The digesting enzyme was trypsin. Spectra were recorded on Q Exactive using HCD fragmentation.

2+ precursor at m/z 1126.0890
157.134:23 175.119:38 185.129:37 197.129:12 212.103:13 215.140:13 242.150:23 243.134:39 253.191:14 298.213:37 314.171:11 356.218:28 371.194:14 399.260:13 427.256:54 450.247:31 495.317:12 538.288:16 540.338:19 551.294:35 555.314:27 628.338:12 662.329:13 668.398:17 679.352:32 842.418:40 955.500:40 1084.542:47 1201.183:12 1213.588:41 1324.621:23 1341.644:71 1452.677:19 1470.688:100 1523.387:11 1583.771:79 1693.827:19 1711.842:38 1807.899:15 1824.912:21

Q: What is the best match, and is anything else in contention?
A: ALLELQLEQEELYQTFQR (confidence 99%)

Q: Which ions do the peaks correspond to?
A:
y11 1470.688
y12 1583.771
y10 1341.644
b4 427.256
y8 1084.542
y9 1213.588
y7 955.500
y6 842.418
int(LE) 243.134
y13 1711.842
y1 175.119
b3 298.213
b2 185.129
y4 551.294
y5 679.352
y3 450.247
int(LLE) 356.218
a2 157.134
y10-NH3 1324.621
int(LQ) 242.150
y14 1824.912
y11-H2O 1452.677
b5 540.338
y13-H2O 1693.827
b6 668.398
y14-NH3 1807.899
int(ELQ) 371.194
int(LE-CO) 215.140
y5-NH3 662.329
a4 399.260

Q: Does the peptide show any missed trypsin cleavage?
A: It has none.

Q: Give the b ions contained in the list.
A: b2, b3, b4, b5 and b6.